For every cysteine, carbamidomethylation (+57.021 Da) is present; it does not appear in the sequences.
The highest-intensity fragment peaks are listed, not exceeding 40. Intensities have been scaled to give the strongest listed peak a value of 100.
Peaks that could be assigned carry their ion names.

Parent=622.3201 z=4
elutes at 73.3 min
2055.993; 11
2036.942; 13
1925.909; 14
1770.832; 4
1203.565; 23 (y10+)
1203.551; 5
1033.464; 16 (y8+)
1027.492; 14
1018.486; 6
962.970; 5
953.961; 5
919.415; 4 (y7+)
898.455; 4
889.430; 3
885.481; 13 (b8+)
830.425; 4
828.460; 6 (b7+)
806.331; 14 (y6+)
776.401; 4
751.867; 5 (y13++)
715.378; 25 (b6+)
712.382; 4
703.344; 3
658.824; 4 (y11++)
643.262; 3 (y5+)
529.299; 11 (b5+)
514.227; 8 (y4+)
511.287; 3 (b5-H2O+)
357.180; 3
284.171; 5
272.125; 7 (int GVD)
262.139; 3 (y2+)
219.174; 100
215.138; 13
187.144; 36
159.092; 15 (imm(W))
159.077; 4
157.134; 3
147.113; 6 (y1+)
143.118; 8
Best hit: KGTELWLGVDALGLNIYEHDDK (confident, 99%)
Modifications: none
Calculated mass: 2485.2489 Da
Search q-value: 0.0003
Species: Homo sapiens
Precursor neutral mass: 2485.251 Da
Residues whose order the peaks leave open: K1-L5, D10-A11, G13-L14, H19-D20

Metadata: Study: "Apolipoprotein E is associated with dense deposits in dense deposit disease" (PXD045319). The sample derives from Homo sapiens. FFPE kidney sections; glomeruli laser-microdissected, heat-extracted in Tris/zwittergent, reduced (TCEP), alkylated, trypsin/LysC digested; nanoLC C18 80-min gradient, DDA on Orbitrap Exploris 480 or Q Exactive HF. Sample details: material: laser-microdissected glomeruli (FFPE kidney biopsy); clinical group: C3 glomerulonephritis. Enzyme used for proteolysis: trypsin.